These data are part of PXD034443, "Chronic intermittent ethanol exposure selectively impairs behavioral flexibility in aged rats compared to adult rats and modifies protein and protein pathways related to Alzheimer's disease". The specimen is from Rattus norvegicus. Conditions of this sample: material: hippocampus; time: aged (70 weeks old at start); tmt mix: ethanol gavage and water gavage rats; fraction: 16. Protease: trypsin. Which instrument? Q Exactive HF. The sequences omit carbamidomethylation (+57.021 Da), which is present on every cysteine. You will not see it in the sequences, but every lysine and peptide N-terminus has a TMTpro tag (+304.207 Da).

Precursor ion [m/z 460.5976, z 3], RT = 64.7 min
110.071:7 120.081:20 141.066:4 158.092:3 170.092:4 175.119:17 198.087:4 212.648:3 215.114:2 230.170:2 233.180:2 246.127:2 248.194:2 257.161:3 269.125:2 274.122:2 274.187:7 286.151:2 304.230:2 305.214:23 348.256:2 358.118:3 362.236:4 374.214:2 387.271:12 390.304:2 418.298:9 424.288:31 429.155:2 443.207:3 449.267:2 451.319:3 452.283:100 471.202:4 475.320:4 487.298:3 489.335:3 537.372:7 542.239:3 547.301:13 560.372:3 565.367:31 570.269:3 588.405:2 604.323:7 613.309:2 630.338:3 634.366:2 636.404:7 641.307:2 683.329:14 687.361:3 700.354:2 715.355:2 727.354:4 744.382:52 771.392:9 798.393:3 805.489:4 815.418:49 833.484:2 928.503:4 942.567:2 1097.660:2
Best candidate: FIAGT[Dehydrated]GCLVR
Assignment confidence: good, 90%
Formula: C56[13C]7H103N15[15N]2O15S; Precursor error: -0.4 ppm; Bond coverage: 9 of 9; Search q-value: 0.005; Species: Rattus norvegicus; Order not shown by the fragments: none
Peak labels:
m/z 120.081: Imm-F
m/z 141.066: GT[Dehydrated] internal
m/z 158.092: y1-NH3
m/z 175.119: y1
m/z 198.087: GT[Dehydrated]G internal
m/z 246.127: CL-CO internal
m/z 257.161: y2-NH3
m/z 269.125: AGT[Dehydrated]G internal
m/z 274.122: CL internal
m/z 274.187: y2
m/z 305.214: intact tag
m/z 358.118: GT[Dehydrated]GC internal
m/z 387.271: y3
m/z 424.288: a1
m/z 452.283: b1
m/z 537.372: a2
m/z 547.301: y4
m/z 565.367: b2
m/z 604.323: y5
m/z 636.404: b3
m/z 687.361: y6
m/z 727.354: y7-NH3
m/z 744.382: y7
m/z 798.393: y8-NH3
m/z 805.489: a6
m/z 815.418: y8
m/z 833.484: b6
m/z 928.503: y9